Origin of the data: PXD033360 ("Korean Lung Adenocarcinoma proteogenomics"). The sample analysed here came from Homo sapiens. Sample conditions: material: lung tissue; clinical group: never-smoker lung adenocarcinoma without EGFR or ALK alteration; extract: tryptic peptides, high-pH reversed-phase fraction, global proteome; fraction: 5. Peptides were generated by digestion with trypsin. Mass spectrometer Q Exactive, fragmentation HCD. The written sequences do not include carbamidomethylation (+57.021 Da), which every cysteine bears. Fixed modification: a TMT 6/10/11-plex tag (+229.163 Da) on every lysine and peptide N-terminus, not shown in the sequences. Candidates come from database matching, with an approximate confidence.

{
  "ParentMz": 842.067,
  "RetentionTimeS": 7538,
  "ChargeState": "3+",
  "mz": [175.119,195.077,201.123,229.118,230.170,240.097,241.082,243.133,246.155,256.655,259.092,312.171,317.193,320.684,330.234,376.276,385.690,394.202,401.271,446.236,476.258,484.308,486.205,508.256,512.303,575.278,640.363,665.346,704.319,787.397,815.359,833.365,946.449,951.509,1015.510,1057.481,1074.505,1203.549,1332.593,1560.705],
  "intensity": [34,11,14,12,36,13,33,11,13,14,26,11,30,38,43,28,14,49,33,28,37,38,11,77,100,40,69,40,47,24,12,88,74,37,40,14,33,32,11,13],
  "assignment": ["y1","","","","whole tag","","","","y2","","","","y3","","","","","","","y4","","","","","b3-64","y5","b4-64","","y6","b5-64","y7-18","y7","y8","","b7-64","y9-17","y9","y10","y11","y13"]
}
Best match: M[Oxidation]AQQM[Oxidation]LDLEEQLEEEEAAR, probability 99%
Monoisotopic mass: 2523.1672 Da | Bond coverage: 12 of 18 | Protein: Myosin-11 (MYH11, P35749) | Organism: Homo sapiens | Precursor neutral mass: 2523.179 Da | Order not shown by the fragments: M1-L6, D7-L8